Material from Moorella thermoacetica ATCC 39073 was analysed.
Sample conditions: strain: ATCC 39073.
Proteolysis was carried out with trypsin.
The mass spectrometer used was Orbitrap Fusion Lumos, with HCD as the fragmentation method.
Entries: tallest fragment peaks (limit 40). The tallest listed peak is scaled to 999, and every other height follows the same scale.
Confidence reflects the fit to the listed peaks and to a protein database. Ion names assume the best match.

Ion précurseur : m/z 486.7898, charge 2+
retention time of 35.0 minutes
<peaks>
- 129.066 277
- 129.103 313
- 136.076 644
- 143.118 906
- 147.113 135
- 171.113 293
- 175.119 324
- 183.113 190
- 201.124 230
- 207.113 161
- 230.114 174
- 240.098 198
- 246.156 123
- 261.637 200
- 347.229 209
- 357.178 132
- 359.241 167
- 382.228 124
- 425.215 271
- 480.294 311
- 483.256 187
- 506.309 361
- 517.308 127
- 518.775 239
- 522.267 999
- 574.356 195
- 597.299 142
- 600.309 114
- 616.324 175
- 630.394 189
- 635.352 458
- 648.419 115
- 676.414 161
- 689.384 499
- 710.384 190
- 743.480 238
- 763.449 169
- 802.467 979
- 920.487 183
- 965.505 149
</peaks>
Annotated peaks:
147.113,y(1)
347.229,y(3)
574.356,y(5)
689.384,y(6)
802.467,y(7)
171.113,b(2)
129.103,y(1)-H2O
143.118,a(2)
357.178,internal-LDQ
Best hit: AVLDQVTVK
How sure: 99%
Mods: none | Theoretical neutral mass: 971.5651 Da | Error: -0.1 ppm | Intensity explained: 33% | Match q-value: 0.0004 | Precursor neutral mass: 971.565 Da | Order not shown by the fragments: A1-V2, Q5-V6, T7-V8